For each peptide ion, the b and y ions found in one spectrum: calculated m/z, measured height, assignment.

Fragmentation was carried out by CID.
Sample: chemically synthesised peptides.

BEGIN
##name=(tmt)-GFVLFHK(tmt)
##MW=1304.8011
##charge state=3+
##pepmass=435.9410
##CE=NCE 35
#1 257.171=100.0 y2++
#2 376.276=89.0 y1+
#3 646.413=81.0 b4+
#4 513.335=74.0 y2+
#5 793.481=50.0 b5+
#6 330.705=40.0 y3++
#7 533.328=39.0 b3+
#8 465.774=19.0 b6++
#9 660.403=16.0 y3+
#10 387.247=7.0 y4++
#11 287.192=1.0 b1+
#12 773.487=1.0 y4+
END

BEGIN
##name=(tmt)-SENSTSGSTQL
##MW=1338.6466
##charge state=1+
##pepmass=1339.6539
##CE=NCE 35
#1 1208.559=100.0 b10+
#2 979.453=97.9 b8+
#3 748.367=85.4 b5+
#4 647.320=83.3 b4+
#5 835.399=83.3 b6+
#6 1080.501=79.2 b9+
#7 560.288=62.5 b3+
#8 892.421=62.5 b7+
#9 446.245=45.8 b2+
#10 894.416=8.3 y9+
#11 592.294=6.2 y6+
#12 1023.459=4.2 y10+
#13 693.341=2.1 y7+
END

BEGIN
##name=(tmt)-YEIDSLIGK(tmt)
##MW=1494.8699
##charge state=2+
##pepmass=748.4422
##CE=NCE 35
#1 433.297=100.0 y2+
#2 522.276=95.0 b2+
#3 546.381=66.0 y3+
#4 1063.587=48.0 b7+
#5 861.524=46.0 y6+
#6 635.360=45.0 b3+
#7 974.608=44.0 y7+
#8 950.503=41.0 b6+
#9 1103.651=32.0 y8+
#10 393.234=31.0 b1+
#11 837.419=27.0 b5+
#12 376.276=23.0 y1+
#13 659.465=20.0 y4+
#14 1120.609=14.0 b8+
#15 750.387=6.0 b4+
#16 552.329=2.0 y8++
END

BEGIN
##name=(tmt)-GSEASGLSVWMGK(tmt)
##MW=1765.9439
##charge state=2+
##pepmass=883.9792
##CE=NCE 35
#1 750.417=100.0 y4+
#2 936.517=63.9 y6+
#3 831.441=57.7 b7+
#4 918.473=52.6 b8+
#5 433.297=49.5 y2+
#6 1017.541=49.5 b9+
#7 503.266=45.4 b3+
#8 1334.661=45.4 b11+
#9 564.338=44.3 y3+
#10 1203.621=40.2 b10+
#11 1106.623=39.2 y8+
#12 1193.655=39.2 y9+
#13 1264.692=38.1 y10+
#14 376.276=37.1 y1+
#15 718.357=35.1 b6+
#16 574.303=33.0 b4+
#17 661.335=29.9 b5+
#18 849.485=27.8 y5+
#19 1391.683=12.4 b12+
#20 1049.602=11.3 y7+
#21 374.224=10.3 b2+
#22 1480.767=7.2 y12+
#23 1393.735=5.2 y11+
#24 287.192=4.1 b1+
#25 632.850=3.1 y10++
#26 697.371=3.1 y11++
#27 740.887=3.1 y12++
END

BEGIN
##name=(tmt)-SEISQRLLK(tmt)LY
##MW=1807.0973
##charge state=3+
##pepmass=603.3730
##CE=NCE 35
#1 681.937=100.0 y9++
#2 757.477=97.8 b9++
#3 814.019=75.0 b10++
#4 446.245=40.9 b2+
#5 465.764=36.4 b6++
#6 581.879=34.1 y7++
#7 559.329=31.8 b3+
#8 652.423=29.5 y3+
#9 765.507=29.5 y4+
#10 878.591=27.3 y5+
#11 646.361=15.9 b4+
#12 746.458=13.6 y10++
#13 522.306=11.4 b7++
#14 295.165=9.1 y2+
#15 317.202=9.1 b1+
#16 774.419=9.1 b5+
#17 517.850=6.8 y6++
#18 625.395=6.8 y8++
#19 182.081=4.5 y1+
#20 439.799=4.5 y5++
#21 578.848=4.5 b8++
#22 1156.689=2.3 b8+
END

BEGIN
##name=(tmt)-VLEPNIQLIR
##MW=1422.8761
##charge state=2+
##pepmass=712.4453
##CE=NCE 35
#1 853.525=100.0 y7+
#2 571.365=77.0 b3+
#3 1095.652=67.0 y9+
#4 982.568=30.0 y8+
#5 329.239=27.0 b1+
#6 782.461=22.0 b5+
#7 442.323=19.0 b2+
#8 1249.772=17.0 b9+
#9 1023.604=13.0 b7+
#10 895.545=11.0 b6+
#11 1136.688=11.0 b8+
#12 401.287=2.0 y3+
#13 529.346=2.0 y4+
#14 642.430=2.0 y5+
#15 756.473=1.0 y6+
END

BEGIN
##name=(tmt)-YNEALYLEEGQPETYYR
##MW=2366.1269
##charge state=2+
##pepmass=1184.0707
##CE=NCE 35
#1 1013.469=100.0 y8+
#2 820.440=95.0 b5+
#3 983.504=92.0 b6+
#4 828.389=77.0 y6+
#5 1547.701=75.0 y12+
#6 1384.638=70.0 y11+
#7 707.356=68.0 b4+
#8 1142.511=68.0 y9+
#9 1539.753=62.0 b11+
#10 636.319=58.0 b3+
#11 1271.554=58.0 y10+
#12 1096.588=50.0 b7+
#13 1225.630=46.0 b8+
#14 1354.673=46.0 b9+
#15 1731.822=37.0 y14+
#16 1660.785=32.0 y13+
#17 602.293=25.0 y4+
#18 507.276=16.0 b2+
#19 1974.908=14.0 y16+
#20 956.447=13.0 y7+
#21 1411.694=13.0 b10+
#22 1860.865=12.0 y15+
#23 393.234=11.0 b1+
#24 1765.848=10.0 b13+
#25 501.246=5.0 y3+
#26 1866.896=4.0 b14+
#27 731.336=3.0 y5+
#28 338.182=2.0 y2+
#29 987.958=2.0 y16++
#30 774.354=1.0 y12++
END

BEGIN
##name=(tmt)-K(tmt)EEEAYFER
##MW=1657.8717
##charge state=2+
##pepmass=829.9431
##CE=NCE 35
#1 685.330=100.0 y5+
#2 742.887=84.0 b8++
#3 974.556=76.0 b4+
#4 1484.767=75.0 b8+
#5 943.416=51.0 y7+
#6 604.832=49.0 b6++
#7 814.373=47.0 y6+
#8 845.513=47.0 b3+
#9 716.471=45.0 b2+
#10 587.428=29.0 b1+
#11 1072.458=29.0 y8+
#12 523.300=28.0 b5++
#13 678.366=26.0 b7++
#14 1045.593=22.0 b5+
#15 1208.656=21.0 b6+
#16 1355.725=18.0 b7+
#17 487.782=15.0 b4++
#18 614.293=11.0 y4+
#19 451.230=7.0 y3+
#20 304.162=2.0 y2+
#21 536.733=1.0 y8++
END

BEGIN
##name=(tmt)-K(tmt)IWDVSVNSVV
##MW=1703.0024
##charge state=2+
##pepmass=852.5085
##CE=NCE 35
#1 744.435=100.0 b9++
#2 793.969=69.0 b10++
#3 700.512=43.0 b2+
#4 643.897=16.0 b7++
#5 594.363=14.0 b6++
#6 1001.618=14.0 b4+
#7 550.847=12.0 b5++
#8 1100.687=11.0 b5+
#9 1286.787=7.0 b7+
#10 587.428=5.0 b1+
#11 1187.719=5.0 b6+
#12 886.591=4.0 b3+
#13 703.398=2.0 y7+
#14 1400.830=1.0 b8+
END